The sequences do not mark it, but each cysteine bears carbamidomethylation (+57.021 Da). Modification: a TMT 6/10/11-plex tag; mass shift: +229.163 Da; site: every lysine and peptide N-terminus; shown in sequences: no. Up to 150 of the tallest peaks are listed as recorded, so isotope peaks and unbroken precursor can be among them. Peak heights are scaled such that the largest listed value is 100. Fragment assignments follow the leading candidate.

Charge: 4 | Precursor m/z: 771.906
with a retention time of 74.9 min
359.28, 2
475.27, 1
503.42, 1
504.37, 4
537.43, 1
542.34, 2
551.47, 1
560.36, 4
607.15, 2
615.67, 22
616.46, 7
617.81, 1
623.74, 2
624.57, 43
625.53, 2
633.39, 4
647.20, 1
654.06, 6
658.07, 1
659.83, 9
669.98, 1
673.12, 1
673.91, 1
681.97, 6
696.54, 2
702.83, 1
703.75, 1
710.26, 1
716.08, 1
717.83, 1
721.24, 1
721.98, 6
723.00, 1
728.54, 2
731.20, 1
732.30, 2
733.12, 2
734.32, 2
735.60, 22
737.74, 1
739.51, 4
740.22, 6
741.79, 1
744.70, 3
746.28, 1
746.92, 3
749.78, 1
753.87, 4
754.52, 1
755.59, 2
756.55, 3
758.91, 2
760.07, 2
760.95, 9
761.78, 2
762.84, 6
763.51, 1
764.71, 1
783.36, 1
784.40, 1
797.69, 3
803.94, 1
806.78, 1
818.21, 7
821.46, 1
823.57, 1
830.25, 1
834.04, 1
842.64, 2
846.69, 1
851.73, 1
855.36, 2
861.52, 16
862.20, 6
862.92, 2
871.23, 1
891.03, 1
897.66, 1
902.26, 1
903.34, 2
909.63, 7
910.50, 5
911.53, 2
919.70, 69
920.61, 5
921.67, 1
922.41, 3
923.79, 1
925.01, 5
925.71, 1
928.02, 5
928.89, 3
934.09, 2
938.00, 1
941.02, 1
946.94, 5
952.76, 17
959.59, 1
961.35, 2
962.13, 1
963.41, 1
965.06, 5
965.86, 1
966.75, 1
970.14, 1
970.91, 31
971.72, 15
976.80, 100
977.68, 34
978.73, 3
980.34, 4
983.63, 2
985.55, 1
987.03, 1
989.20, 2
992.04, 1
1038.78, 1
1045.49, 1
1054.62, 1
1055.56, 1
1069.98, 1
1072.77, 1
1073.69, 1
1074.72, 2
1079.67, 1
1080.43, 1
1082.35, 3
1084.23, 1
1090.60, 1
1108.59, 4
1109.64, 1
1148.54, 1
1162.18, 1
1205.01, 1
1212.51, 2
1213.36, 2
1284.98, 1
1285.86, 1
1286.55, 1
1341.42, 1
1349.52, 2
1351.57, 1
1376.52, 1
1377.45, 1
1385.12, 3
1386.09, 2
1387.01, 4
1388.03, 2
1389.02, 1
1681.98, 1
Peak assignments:
mz,ion
504.37,y_2 +KQ
633.39,y_3 +E
624.57,y_6++ +QKE
681.97,y_7++ +D
925.01,y_9++ +KE
659.83,y_10+++ +Q
1082.35,y_12++ +GE
755.59,y_13+++ +T
842.64,y_16+++ +SSS
909.63,y_19+++ +GSG
922.41,b_8
1108.59,b_10 +GE
797.69,b_12++ +QK
862.20,b_13++ +E
919.70,b_14++ +D
615.67,y_6-H2O++ or y_3-H2O
861.52,y_17+++ or b_18+++
1109.64,b_10 isotope
Potential peptides:
1. EGSGSSSTGEQKEDQKEEKQ [0.99]
Modified residues: only the fixed ones
Elemental formula: C116[13C]16H218N30[15N]4O49
Share of listed intensity explained: 32%
Backbone bonds with an ion: 11 of 19
Protein match: Stress-70 protein, mitochondrial (Hspa9, P48721)
Position in protein: 660-679
Neutral mass: 3083.595 Da

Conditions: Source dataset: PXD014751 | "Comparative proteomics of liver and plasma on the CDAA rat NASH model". The material is from Rattus norvegicus. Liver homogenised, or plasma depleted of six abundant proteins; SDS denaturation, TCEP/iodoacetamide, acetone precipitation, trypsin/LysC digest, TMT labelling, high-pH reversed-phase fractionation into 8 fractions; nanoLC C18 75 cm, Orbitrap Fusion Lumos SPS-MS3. Sample details: strain: Han Wistar (RjHan:WI); time: 12 weeks on diet; diet: CDAA and CSAA animals mixed in one TMT plex. Cleaved with trypsin. Fragmentation: CID; instrument: Orbitrap Fusion Lumos. Fragments were measured at unit resolution, so match them within 0.5 m/z.